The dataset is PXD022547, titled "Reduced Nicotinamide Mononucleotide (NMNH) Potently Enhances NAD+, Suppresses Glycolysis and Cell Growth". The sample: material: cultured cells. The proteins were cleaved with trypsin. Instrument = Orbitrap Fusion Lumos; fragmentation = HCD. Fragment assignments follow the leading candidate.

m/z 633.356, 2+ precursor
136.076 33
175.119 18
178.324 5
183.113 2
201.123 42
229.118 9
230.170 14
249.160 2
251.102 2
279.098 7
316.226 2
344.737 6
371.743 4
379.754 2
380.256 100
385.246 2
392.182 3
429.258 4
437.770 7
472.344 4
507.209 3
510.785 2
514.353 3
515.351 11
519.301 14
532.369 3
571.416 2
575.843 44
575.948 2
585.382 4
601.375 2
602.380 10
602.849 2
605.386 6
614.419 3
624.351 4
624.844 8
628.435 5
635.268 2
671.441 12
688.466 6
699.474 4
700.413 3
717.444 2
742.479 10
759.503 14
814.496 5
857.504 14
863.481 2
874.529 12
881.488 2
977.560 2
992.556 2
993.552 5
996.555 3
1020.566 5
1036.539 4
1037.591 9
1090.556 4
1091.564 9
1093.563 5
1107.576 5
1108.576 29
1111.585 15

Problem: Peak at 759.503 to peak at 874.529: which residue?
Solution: The observed gap, 115.026, agrees with the residue mass of aspartate (D), 115.027.

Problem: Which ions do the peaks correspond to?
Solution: 175.119 y1 +R, 688.466 y4 +GVK[TMT6plex], 344.737 y4 2+, 759.503 y5 +A, 380.256 y5 2+, 874.529 y6 +D, 437.770 y6 2+, 1037.591 y7 +Y, 519.301 y7 2+, 575.843 y8 2+ +L, 229.118 b2 +DL, 392.182 b3 +Y, 507.209 b4 +D, 635.268 b6 +AG, 515.351 y2-NH3, 614.419 y3-NH3, 671.441 y4-NH3, 742.479 y5-NH3, 371.743 y5-NH3 2+, 857.504 y6-NH3, 429.258 y6-NH3 2+, 1020.566 y7-NH3, 510.785 y7-NH3 2+, 201.123 a2, 624.351 precursor-H2O 2+, 624.844 precursor-NH3 2+, 251.102 int. YD-CO, 279.098 int. YD, 514.353 int. GVK[TMT6plex], 136.076 Imm-Y, 230.170 tag ion

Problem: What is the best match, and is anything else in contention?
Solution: DLYDAGVK[TMT6plex]R
Certainty: secure, 99%

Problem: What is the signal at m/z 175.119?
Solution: Peak at m/z 175.119, assigned y1: the last residue (R), charge 1+.

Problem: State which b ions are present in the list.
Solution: b2, b3, b4 and b6.

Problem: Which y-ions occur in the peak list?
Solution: y1, y4, y5, y6, y7 and y8.

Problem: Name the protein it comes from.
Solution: Annexin A2 (ANXA2, P07355), residues 197 to 205; it is shared, with other genes numbering 1.